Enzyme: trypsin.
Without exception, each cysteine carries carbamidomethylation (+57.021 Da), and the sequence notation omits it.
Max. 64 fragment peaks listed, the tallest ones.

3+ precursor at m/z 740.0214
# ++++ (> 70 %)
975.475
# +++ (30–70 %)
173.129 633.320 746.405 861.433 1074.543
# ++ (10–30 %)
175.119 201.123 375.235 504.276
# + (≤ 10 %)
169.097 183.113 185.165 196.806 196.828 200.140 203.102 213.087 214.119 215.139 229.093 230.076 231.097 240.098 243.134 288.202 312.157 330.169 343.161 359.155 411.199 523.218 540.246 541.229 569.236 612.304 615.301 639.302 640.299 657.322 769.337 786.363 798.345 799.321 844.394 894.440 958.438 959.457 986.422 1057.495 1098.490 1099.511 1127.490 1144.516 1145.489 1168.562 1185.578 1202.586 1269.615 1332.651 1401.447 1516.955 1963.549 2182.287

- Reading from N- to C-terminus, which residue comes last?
  The residue is arginine (R).

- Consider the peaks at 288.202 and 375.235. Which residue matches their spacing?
  The difference is 87.033, which corresponds to serine (S), residue mass 87.032.

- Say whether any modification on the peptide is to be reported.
  Negative.

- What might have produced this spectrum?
  SLENGGVETEQVNDLEESIR [99%]

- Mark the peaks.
  a2	173.13
y1	175.12
b2-H2O	183.11
b2	201.12
int ET-CO	203.10
int ET-H2O	213.09
int VN	214.12
int LE-CO	215.14
int NGG	229.09
int ND	230.08
int ET	231.10
int LE	243.13
y2	288.20
b3-H2O	312.16
b3	330.17
int NDL	343.16
int TEQ	359.16
y3	375.24
y4	504.28
b6-H2O	540.25
b6-NH3	541.23
y5	633.32
b7-NH3	640.30
b7	657.32
y6	746.41
b8-NH3	769.34
b8	786.36
y7	861.43
y8-NH3	958.44
y8	975.48
y19-NH3++	1057.50
y9	1074.54
b11-NH3	1127.49
b11	1144.52
y10-NH3	1185.58

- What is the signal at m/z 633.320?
  What appears at m/z 633.320 is y5, namely the last 5 residues (EESIR), charge 1+.